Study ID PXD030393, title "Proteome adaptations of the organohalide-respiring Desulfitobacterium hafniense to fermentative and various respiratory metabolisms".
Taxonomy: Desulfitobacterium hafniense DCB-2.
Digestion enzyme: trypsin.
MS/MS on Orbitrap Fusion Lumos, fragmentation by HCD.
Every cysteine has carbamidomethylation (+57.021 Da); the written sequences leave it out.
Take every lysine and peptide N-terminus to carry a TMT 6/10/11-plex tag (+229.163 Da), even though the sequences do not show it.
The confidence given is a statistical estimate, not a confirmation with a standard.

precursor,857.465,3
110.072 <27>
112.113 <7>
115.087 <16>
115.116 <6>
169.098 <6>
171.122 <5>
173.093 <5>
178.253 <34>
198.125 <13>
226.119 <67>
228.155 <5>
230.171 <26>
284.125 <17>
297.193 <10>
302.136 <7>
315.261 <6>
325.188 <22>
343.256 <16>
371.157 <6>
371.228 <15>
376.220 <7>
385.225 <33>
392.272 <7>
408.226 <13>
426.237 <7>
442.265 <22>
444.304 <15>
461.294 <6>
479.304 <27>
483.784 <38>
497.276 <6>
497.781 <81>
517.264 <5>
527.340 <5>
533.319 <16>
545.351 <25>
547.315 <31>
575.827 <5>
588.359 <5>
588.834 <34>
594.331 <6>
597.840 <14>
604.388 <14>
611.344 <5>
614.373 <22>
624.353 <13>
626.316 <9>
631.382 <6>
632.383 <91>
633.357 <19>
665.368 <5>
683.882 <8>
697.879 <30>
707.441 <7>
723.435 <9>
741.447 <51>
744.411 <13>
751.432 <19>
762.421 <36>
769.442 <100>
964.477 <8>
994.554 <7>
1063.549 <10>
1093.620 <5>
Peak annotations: no assignments
Sequence: unknown